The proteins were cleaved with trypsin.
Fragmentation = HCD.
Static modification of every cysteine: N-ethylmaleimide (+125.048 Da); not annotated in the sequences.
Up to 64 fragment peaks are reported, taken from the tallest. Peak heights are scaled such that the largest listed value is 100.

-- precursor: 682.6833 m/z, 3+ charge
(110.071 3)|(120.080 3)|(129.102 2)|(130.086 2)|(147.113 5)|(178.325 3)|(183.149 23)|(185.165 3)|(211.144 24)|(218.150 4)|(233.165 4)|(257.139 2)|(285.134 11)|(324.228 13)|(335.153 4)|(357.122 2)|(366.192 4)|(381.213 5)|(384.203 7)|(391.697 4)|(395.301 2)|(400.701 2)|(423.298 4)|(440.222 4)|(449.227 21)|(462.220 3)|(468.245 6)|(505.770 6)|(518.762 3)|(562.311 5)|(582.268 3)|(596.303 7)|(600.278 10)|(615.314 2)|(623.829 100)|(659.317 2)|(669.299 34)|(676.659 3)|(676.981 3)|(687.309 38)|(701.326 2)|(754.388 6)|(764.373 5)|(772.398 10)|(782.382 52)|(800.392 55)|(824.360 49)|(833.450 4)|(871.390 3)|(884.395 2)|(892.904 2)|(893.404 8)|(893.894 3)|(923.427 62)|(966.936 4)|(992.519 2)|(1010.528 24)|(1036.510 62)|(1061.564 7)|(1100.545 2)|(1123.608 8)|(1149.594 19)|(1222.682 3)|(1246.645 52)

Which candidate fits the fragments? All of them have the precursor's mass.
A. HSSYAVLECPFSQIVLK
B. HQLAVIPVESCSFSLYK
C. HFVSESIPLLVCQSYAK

C, which is HFVSESIPLLVCQSYAK. b and y ions matched to peaks: 1 for A, 1 for B and 25 for C.

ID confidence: 99%
Labelled peaks: y10++ 623.829, y7 923.427, y8 1036.510, b7 800.392, y10 1246.645, b7-H2O 782.382, y6 824.360, b6 687.309, b6-H2O 669.299, internal-IP 211.144, b9 1010.528, internal-IP-CO 183.149, b8++ 449.227, y9 1149.594, internal-IPL 324.228, b2 285.134, b5 600.278, a7 772.398, b10 1123.608, y5 596.303, b3 384.203, b9++ 505.770, y4 468.245, y1 147.113, b10++ 562.311, y3 381.213, b6-H2O++ 335.153, y2 218.150, b8-H2O++ 440.222, b7-H2O++ 391.697, internal-PLLV 423.298, b3-H2O 366.192, imm(F) 120.080, imm(H) 110.071, y7++ 462.220, b5-H2O 582.268, b11 1222.682, y8++ 518.762, b7++ 400.701, internal-CQ 357.122, y10-NH3++ 615.314, b9-H2O 992.519, y1-H2O 129.102, a6 659.317, y1-NH3 130.086, a2 257.139